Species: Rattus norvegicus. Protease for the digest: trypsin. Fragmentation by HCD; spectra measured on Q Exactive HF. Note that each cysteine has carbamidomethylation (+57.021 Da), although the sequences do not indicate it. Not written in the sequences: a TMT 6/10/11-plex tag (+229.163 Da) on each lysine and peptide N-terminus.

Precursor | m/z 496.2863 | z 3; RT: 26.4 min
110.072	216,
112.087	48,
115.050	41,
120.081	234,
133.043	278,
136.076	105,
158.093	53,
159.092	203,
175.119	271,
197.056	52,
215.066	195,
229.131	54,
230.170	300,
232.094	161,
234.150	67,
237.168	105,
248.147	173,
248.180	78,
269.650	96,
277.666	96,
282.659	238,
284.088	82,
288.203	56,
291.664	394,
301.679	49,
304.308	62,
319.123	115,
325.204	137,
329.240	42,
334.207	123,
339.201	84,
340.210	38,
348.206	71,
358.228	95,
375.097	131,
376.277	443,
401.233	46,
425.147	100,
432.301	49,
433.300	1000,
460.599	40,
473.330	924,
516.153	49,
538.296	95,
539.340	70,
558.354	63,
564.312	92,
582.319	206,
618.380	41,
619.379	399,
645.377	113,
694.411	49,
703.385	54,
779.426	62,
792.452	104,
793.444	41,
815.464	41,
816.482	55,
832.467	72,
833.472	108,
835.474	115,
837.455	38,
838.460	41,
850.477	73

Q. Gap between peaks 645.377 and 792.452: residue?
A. Here the gap is 147.075, a match for phenylalanine (F) with its residue mass of 147.068.

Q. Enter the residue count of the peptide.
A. 9 residues long.

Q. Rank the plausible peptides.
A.
1. QHSIFGDPK (near certain, 99%)

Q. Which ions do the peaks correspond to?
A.
y(2) 473.330
y(1) 376.277
b(3)^2 291.664
intact tag 230.170
b(3)-18^2 282.659
F immonium 120.081
H immonium 110.072
b(3) 582.319
b(2)^2 248.147
y(4) 645.377
y(2)^2 237.168
y(5) 792.452
b(1) 358.228
b(3)-18 564.312
b(4)-18^2 339.201
b(4)^2 348.206

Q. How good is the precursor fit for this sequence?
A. By calculation the m/z is 496.2855, which means an error of +1.7 ppm.

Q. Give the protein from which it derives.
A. Melanoma-associated antigen H1 (Mageh1, Q5PPP4), residues 124 to 132.